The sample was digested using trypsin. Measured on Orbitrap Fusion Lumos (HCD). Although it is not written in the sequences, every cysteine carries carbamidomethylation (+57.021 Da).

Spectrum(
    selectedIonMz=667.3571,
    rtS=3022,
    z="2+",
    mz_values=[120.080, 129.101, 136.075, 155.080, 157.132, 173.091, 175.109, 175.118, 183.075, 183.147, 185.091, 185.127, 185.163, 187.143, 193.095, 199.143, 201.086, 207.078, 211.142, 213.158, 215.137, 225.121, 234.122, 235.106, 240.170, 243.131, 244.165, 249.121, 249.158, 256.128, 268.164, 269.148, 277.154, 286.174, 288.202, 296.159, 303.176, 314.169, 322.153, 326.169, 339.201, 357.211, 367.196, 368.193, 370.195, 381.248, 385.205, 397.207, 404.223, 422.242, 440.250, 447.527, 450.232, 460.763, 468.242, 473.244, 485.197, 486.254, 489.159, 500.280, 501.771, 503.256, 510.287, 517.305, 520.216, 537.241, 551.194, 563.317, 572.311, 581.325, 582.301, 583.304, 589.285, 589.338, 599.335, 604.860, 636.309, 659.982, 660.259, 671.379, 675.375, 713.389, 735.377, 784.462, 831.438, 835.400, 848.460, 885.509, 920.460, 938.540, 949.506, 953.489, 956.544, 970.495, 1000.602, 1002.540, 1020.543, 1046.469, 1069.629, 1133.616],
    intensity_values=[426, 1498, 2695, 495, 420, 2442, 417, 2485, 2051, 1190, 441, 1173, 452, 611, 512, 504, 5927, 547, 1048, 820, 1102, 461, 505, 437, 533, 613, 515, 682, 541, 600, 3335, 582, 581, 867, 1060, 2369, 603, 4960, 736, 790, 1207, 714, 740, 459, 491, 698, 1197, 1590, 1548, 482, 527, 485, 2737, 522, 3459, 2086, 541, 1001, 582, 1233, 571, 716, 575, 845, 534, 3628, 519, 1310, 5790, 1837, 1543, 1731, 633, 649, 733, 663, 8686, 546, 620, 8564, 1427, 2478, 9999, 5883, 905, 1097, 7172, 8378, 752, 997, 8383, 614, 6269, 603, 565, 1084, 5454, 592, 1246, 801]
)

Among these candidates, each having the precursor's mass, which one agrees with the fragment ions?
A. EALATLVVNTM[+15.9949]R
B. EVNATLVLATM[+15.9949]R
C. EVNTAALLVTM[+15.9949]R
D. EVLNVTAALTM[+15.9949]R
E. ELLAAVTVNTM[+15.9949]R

Selected: A, EALATLVVNTM[+15.9949]R.

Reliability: high
What each peak is:
157.132	int(AL-CO)
173.091	a2
175.118	y1
183.075	b2-H2O
185.127	int(AL)
185.163	int(LV-CO)
187.143	int(TL-CO)
199.143	int(VV)
201.086	b2
213.158	int(LV)
215.137	int(TL)
286.174	a3
296.159	b3-H2O
314.169	b3
322.153	y2
357.211	a4
367.196	b4-H2O
368.193	y6++
385.205	b4
468.242	b5-H2O
473.244	y4-CH4SO
486.254	b5
501.771	y9-H2O++
520.216	y4-NH3
537.241	y4
572.311	y5-CH4SO
581.325	b6-H2O
599.335	b6
636.309	y5
671.379	y6-CH4SO
735.377	y6
784.462	y7-CH4SO
831.438	y7-NH3
848.460	y7
885.509	y8-CH4SO
949.506	y8
956.544	y9-CH4SO
1002.540	y9-H2O
1020.543	y9
1069.629	y10-CH4SO